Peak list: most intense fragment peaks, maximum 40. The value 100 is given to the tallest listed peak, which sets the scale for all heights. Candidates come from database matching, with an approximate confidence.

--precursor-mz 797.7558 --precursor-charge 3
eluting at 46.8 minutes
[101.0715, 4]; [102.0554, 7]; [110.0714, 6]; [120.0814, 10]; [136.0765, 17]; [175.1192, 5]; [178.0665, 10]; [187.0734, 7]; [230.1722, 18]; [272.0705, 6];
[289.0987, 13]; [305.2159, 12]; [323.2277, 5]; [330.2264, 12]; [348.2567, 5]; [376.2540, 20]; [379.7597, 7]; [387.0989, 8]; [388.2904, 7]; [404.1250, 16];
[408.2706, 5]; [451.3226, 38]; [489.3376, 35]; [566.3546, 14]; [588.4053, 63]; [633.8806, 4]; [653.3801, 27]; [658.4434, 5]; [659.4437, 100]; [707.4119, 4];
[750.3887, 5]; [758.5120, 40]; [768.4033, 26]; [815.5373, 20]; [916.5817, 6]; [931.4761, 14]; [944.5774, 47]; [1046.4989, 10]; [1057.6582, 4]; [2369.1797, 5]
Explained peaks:
101.0715  imm. Q
102.0554  imm. E
136.0765  imm. Y
187.0734  int. GE
289.0987  int. C(cam)Q
305.2159  intact tag
348.2567  a1
376.2540  b1
404.1250  int. C(cam)QD
451.3226  y1
489.3376  b2
566.3546  y2
588.4053  b3
653.3801  y3
659.4437  b4
750.3887  y4-H2O
758.5120  b5
768.4033  y4
815.5373  b6
916.5817  a7
931.4761  y5
944.5774  b7
1046.4989  y6
1057.6582  b8
Peptide call: (tmtpro)-ALVAVGEIC(cam)QDYDSDK(tmtpro)
Estimated confidence: almost certain
Alternative assignments: n/a
PTMs: a TMTpro tag on the N-terminus, carbamidomethylation on C9 and a TMTpro tag on K16; Monoisotopic mass: 2390.2285 Da; Bonds covered: 14 of 15; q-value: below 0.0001; Protein match: Copine-4 (Cpne4, Q8BLR2); Protein's organism: Mus musculus; Observed mass: 2390.246 Da; Stretches of unproven order: C9-Q10

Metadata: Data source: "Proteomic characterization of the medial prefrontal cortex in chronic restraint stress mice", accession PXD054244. The sample under study is from Mus musculus. Conditions of this sample: material: medial prefrontal cortex. Digested with trypsin. MS used: Orbitrap Fusion Lumos.